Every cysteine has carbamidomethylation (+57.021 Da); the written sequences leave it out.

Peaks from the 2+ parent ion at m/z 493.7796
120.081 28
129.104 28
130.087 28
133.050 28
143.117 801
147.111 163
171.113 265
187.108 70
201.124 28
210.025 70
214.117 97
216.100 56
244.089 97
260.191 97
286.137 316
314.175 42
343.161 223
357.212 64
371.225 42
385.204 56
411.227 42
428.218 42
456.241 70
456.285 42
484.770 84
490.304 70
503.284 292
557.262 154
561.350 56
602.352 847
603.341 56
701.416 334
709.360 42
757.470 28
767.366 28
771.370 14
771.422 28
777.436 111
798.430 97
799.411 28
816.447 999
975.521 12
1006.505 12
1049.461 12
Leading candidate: GLDVVNEIK (confident, 99%)
Modifications: none
Explained intensity: 80%
Protein match: Peroxidase (LOC101505702, A0A1S3E376)
Species: Cicer arietinum
Measured neutral mass: 985.545 Da
Order not fixed by the main ion series: G1-L2, N6-I8
Peaks accounted for: 147.11 -> y1 | 503.28 -> y4 | 602.35 -> y5 | 701.42 -> y6 | 816.45 -> y7 | 171.11 -> b2 | 286.14 -> b3 | 385.20 -> b4 | 130.09 -> y1-NH3 | 371.23 -> y3-H2O | 798.43 -> y7-H2O | 799.41 -> y7-NH3 | 709.36 -> b7-H2O | 143.12 -> a2 | 357.21 -> a4 | 484.77 -> precursor-H2O++ | 214.12 -> internal VN | 343.16 -> internal VNE | 456.24 -> internal VNEI

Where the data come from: The origin of the sample is Cicer arietinum. Phosphoproteome study of chickpea seeds across three sequential developmental phases (nutrient synthesis, accumulation and utilization), spanning the photoheterotrophic developing seed to mature and germinating seeds. TiO2-enriched phosphopeptides from each phase were analysed in triplicate. Digestion: trypsin. Recorded on TripleTOF 6600.